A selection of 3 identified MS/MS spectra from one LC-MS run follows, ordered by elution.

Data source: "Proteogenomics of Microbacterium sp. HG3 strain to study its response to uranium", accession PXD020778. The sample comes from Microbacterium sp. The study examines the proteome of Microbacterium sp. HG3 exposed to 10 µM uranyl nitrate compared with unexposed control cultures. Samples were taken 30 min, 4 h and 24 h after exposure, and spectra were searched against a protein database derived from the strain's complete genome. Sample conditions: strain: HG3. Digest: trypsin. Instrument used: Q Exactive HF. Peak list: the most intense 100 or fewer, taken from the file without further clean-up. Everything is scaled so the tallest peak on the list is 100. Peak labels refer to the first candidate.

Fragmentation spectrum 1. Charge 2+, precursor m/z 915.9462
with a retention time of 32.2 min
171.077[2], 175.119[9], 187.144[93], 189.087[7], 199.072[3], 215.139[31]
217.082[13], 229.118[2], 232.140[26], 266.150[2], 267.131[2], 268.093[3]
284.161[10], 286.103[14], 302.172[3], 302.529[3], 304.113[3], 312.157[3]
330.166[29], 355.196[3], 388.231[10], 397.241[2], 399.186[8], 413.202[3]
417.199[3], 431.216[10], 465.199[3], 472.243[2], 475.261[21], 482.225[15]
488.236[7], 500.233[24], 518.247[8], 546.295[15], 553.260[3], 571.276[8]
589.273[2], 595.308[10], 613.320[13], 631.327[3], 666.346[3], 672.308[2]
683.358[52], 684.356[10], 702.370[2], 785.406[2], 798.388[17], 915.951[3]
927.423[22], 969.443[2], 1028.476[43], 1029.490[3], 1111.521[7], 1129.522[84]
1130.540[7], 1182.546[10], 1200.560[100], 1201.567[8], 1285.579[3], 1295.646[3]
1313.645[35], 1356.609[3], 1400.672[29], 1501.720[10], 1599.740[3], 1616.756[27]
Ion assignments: y1 +R 175.119, y2 +G 232.140, y4 +GV 388.231, y5 +S 475.261, y6 +A 546.295, y7 +H 683.358, y8 +D 798.388, y9 +E 927.423, y10 +T 1028.476, y11 +T 1129.522, y12 +A 1200.560, y13 +L 1313.645, y14 +S 1400.672, y15 +T 1501.720, y16 +D 1616.756, b2 +TI 215.139, b3 +D 330.166, b4 +T 431.216, b5 +S 518.247, b6 +L 631.327, b7 +A 702.370, b12 1285.579, b13 +A 1356.609, b16 +SGV 1599.740, y11-18 1111.521, y12-18 1182.546, y13-18 1295.646, b3-18 312.157, b4-18 413.202, b5-18 500.233, b6-18 613.320, b8-18 785.406, b11-18 1130.540, a2 187.144, a3 302.172, int TS-18 171.077, int TS 189.087, int DT-18 199.072, int DT 217.082, int ID 229.118, int DTS-18 286.103, int DTS 304.113, int IDTS 417.199, y7 M+1 684.356, y12 M+1 1201.567
Assignment: TIDTSLATTEDHASGVGR, probability 99%
Backbone bonds with an ion: 15 of 17

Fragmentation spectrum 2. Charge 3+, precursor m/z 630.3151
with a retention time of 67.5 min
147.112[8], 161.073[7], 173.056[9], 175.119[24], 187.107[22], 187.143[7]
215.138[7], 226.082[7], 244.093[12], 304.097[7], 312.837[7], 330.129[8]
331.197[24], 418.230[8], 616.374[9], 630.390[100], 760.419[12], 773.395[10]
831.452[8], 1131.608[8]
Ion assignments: y1 +K 147.112, y3 +PS 331.197, y4 +S 418.230, y7 +DKV 760.419, y8 +A 831.452, b2 +QD 244.093, b2-18 226.082, int GMD 304.097, int DVD 330.129
Assignment: QDLGMDVDALADKVSPSK, probability 90%
Backbone bonds with an ion: 6 of 17

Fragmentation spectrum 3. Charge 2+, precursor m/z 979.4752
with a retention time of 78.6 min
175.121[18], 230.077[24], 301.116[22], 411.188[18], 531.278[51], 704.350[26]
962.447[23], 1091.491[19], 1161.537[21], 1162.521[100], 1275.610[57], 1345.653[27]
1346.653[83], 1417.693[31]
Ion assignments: y1 +R 175.121, y7 704.350, y12 1161.537, y14 +AI 1345.653, b2 +ND 230.077, b3 +A 301.116
Assignment: NDAQLAAIAEGAEGAAIGC[Carbamidomethyl]R, probability 90%
Backbone bonds with an ion: 6 of 19